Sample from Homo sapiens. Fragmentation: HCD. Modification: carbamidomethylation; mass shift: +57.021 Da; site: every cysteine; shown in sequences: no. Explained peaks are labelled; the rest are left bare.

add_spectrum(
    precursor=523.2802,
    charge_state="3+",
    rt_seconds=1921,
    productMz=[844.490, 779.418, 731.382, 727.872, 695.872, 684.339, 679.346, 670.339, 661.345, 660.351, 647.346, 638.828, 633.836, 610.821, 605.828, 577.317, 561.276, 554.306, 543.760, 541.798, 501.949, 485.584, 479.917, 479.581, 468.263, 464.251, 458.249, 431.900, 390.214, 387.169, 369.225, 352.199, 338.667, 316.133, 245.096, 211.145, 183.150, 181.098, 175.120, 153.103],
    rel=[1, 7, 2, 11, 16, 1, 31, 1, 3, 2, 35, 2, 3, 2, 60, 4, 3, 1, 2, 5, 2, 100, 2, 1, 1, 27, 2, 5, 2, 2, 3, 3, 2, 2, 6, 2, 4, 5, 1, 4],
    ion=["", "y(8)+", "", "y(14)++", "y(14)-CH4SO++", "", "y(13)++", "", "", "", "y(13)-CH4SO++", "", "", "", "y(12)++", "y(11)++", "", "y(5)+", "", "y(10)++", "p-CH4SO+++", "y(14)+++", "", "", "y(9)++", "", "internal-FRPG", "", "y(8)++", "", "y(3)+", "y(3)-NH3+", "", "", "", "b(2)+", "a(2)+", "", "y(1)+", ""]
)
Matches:
1) IPM[+15.9949]GAFRPGAGQPPR (confidence 99%)
Share of listed intensity explained: 79%
Backbone bonds with an ion: 10 of 14
From protein: Small muscular protein (SMPX, Q9UHP9)
Protein positions: 20-34
Precursor neutral mass: 1566.819 Da